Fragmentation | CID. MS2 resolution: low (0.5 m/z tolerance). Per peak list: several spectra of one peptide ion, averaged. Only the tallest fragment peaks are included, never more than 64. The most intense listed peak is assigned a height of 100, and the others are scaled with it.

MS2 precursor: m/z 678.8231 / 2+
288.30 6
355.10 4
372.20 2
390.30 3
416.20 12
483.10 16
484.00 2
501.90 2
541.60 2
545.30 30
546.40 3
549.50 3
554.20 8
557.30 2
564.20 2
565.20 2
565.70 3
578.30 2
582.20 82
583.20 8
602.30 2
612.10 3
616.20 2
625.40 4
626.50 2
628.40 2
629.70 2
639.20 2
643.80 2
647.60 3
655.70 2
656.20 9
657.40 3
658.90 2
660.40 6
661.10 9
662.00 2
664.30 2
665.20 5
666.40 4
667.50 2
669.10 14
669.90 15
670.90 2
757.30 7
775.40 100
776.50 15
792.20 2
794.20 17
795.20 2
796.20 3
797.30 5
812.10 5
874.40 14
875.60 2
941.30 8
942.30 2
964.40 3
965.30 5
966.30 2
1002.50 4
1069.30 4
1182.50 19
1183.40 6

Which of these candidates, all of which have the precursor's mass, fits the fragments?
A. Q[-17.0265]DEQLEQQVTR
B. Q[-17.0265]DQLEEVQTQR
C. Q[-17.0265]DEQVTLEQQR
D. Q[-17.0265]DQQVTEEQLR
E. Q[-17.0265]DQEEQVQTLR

D, i.e. Q[-17.0265]DQQVTEEQLR. Matches (b and y ions) = 3 for A, 5 for B, 5 for C, 15 for D and 9 for E.

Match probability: 0.99
Interpreted peaks: 288.30: y2; 355.10: b3; 416.20: y3; 483.10: b4; 484.00: b4 13C; 545.30: y4; 546.40: y4 13C; 554.20: a5; 564.20: b5-H2O; 565.20: b5-NH3; 565.70: y9++; 582.20: b5; 583.20: b5 13C; 656.20: y5-H2O; 665.20: b6-H2O; 669.90: precursor-H2O++; 757.30: y6-H2O; 775.40: y6; 776.50: y6 13C; 794.20: b7-H2O; 874.40: y7; 875.60: y7 13C; 941.30: b8; 942.30: b8 13C; 1002.50: y8; 1069.30: b9; 1182.50: b10; 1183.40: b10 13C